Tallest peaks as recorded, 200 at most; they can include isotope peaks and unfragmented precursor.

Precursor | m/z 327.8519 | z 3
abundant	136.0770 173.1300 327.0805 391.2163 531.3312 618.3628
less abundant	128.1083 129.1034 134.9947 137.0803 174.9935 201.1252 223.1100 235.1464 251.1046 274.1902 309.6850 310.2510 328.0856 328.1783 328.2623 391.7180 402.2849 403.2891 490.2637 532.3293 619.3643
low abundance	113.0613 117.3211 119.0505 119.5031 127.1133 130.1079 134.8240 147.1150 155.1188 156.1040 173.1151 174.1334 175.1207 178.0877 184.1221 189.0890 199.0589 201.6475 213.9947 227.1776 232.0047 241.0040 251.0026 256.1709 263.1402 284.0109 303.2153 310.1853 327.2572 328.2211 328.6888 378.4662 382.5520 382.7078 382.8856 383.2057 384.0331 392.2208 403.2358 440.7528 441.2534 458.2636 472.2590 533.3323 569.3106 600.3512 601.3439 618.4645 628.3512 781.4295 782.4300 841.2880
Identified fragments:
ion	m/z
y1	147.1150
y2	303.2153
y3	402.2849
y3++	201.6475
y4	531.3312
y5	618.3628
y5++	309.6850
y6	781.4295
y6++	391.2163
y7++	440.7528
b2	201.1252
y1-H2O	129.1034
y5-H2O	600.3512
y5-NH3	601.3439
y6-NH3++	382.7078
a2	173.1300
internal-YS-CO	223.1100
internal-VY-CO	235.1464
internal-YS	251.1046
internal-VY	263.1402
internal-SEVR	472.2590
imm. Y	136.0770
y1-H2O isotope	130.1079
imm. Y isotope	137.0803
a2 isotope	174.1334
y5++ isotope	310.1853
y6-NH3++ isotope	383.2057
y6++ isotope	391.7180
y6++ 2nd isotope	392.2208
y3 isotope	403.2891
y7++ isotope	441.2534
y4 isotope	532.3293
y4 2nd isotope	533.3323
y5 isotope	619.3643
Matches:
- TVYSEVRK [near certain]
Modifications: none | Elemental formula: C43H72N12O14 | Error: +4.9 ppm | Explained intensity: 64% | Backbone bonds with an ion: 7 of 7 | Source protein: Platelet endothelial cell adhesion molecule (PECAM1, P16284) | Position in protein: 711-718 | Species: Homo sapiens | Residues the ladder does not order: none

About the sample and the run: Origin (species): Homo sapiens. Fragmentation used: HCD.